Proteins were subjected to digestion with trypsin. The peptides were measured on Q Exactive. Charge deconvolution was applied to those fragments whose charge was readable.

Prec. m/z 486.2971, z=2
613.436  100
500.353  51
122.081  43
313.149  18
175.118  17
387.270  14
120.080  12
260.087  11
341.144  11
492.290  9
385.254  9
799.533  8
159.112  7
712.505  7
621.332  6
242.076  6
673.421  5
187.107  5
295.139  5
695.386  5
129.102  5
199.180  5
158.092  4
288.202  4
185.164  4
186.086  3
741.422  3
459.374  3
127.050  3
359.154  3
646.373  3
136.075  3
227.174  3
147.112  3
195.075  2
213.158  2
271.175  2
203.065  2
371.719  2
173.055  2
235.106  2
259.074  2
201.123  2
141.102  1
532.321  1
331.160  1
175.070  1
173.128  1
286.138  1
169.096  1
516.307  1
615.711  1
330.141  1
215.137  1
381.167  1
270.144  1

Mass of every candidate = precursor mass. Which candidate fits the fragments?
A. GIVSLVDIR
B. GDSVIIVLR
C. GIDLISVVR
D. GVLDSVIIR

Choice B (GDSVIIVLR). How many b and y ions does each candidate match? 2 for A, 10 for B, 2 for C and 3 for D.

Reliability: 0.99
Ion assignments: y1-NH3 at 158.09, SV-CO internal at 159.11, SV-H2O internal at 169.10, b2 at 173.06, DS-CO internal at 175.07, y1 at 175.12, VI-CO internal at 185.16, SV internal at 187.11, II-CO internal at 199.18, DS internal at 203.07, VI internal at 213.16, II internal at 227.17, b3-H2O at 242.08, b3 at 260.09, y2-NH3 at 271.18, y2 at 288.20, a4 at 331.16, b4-H2O at 341.14, b4 at 359.15, y3 at 387.27, y4 at 500.35, y5 at 613.44, y6 at 712.51, y7 at 799.53